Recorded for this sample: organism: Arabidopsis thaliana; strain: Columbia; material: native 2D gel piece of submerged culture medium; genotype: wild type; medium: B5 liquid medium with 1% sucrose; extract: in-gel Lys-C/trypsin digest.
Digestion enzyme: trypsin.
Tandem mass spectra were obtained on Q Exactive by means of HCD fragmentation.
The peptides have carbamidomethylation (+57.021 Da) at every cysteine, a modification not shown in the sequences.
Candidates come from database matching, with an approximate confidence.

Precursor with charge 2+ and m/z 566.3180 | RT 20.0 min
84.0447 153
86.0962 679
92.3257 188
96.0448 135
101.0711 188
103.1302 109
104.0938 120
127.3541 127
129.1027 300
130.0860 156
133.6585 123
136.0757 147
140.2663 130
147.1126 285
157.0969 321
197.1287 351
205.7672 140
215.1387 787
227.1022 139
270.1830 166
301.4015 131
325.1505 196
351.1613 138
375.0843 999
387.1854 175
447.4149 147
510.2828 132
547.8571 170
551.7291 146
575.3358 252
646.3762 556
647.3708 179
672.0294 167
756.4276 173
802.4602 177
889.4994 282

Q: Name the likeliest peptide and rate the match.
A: ELSGVASVELK (0.99)

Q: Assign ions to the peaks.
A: 84.0447: Imm-E-18, 86.0962: Imm-L/I, 129.1027: y1-18, 130.0860: y1-17, 147.1126: y1, 215.1387: a2, 387.1854: b4, 575.3358: y5, 646.3762: y6, 802.4602: y8, 889.4994: y9